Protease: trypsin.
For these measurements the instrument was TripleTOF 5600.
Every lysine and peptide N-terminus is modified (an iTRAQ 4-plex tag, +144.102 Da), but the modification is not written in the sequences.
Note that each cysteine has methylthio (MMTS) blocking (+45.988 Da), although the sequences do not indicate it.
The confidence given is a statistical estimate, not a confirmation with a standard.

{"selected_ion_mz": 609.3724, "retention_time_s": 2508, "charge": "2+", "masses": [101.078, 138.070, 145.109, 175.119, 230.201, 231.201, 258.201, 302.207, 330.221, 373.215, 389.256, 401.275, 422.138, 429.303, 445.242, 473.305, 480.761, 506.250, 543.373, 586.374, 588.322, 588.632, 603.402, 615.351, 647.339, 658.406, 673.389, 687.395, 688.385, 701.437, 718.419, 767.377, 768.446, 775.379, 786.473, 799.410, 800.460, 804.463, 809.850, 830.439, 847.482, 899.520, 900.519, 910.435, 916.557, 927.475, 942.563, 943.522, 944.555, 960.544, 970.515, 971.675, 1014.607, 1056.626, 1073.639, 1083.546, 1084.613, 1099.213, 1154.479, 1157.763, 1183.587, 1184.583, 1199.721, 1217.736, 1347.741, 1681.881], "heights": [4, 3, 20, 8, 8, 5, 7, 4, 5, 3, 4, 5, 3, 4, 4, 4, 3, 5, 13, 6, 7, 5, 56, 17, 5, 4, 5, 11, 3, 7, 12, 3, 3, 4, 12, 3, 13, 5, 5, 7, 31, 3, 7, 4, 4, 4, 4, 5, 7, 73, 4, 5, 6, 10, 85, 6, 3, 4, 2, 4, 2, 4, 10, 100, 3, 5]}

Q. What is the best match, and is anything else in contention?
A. {"ILEDGKVR": "99%"}

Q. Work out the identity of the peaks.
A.
* 175.12 = y1
* 603.40 = y4
* 302.21 = y4++
* 718.42 = y5
* 847.48 = y6
* 960.54 = y7
* 615.35 = b4
* 944.56 = b6
* 586.37 = y4-NH3
* 830.44 = y6-NH3
* 942.56 = y7-H2O
* 943.52 = y7-NH3
* 230.20 = a1
* 1217.74 = prec
* 145.11 = intact tag

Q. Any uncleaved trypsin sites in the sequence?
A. Number missed: 1, directly after K6.